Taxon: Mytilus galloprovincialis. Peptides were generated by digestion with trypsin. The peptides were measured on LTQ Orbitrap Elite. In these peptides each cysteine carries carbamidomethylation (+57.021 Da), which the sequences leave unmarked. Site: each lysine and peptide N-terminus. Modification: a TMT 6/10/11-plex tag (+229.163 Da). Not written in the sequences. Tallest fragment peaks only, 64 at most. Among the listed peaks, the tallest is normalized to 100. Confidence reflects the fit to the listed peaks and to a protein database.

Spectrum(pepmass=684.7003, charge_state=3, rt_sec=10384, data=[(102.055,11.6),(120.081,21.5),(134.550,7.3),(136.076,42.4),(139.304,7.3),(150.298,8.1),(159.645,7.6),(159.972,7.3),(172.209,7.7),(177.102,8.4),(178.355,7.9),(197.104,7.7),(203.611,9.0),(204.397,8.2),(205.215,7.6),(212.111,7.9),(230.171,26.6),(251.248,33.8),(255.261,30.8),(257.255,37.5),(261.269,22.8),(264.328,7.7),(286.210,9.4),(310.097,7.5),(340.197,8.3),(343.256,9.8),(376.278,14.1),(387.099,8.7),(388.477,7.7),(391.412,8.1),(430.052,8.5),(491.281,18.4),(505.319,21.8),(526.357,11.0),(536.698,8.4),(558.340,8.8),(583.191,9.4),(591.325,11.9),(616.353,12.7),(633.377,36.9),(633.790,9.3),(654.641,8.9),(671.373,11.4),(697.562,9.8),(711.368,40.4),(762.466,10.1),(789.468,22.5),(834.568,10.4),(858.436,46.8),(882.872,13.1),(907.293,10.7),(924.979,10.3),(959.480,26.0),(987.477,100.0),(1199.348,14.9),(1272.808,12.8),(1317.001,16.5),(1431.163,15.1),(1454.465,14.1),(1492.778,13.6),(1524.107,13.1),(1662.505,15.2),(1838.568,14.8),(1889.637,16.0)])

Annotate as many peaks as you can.
376.28 [y1 +K], 505.32 [y2 +E], 633.38 [y3 +Q], 789.47 [y5 +GV], 671.37 [y9²⁺], 491.28 [b2 +FN], 711.37 [b4 +YG], 858.44 [b5 +F], 987.48 [b6 +E], 616.35 [y3-NH3], 959.48 [a6], 102.06 [immonium E], 120.08 [immonium F], 136.08 [immonium Y], 230.17 [cleaved tag]

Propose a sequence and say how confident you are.
FNYGFEYLGVQEK, 0.99

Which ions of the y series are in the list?
y1, y2, y3, y5 and y9.

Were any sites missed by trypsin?
None present.

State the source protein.
Dynein heavy chain 1, cytosolic (MGAL_10B092103, A0A8B6BSM2), residues 1732 to 1744.

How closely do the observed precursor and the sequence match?
A theoretical m/z of 684.6996 puts the error at +1.0 ppm.